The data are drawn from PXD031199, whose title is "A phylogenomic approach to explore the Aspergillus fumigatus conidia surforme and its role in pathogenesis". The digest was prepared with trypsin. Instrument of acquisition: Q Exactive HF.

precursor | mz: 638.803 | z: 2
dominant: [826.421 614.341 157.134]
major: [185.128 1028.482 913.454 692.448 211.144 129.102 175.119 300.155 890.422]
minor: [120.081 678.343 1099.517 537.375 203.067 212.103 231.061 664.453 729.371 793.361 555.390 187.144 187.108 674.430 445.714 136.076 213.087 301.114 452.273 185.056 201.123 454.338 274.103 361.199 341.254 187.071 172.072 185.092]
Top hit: IADSPDGM(+15.99)IWR (0.99)
Molecular formula: C55H85N15O18S
Share of listed intensity explained: 57%
Backbone bonds with an ion: 7 of 10
Residues the ladder does not order: I1-A2, G7-I9
Annotation: 157.134 a2, 175.119 y1, 185.128 b2, 274.103 int ADS, 300.155 b3, 361.199 y2, 445.714 y7(2+), 614.341 y5-CH4SO, 678.343 y5, 729.371 y6-CH4SO, 793.361 y6, 826.421 y7-CH4SO, 890.422 y7, 913.454 y8-CH4SO, 1028.482 y9-CH4SO, 1099.517 y10-CH4SO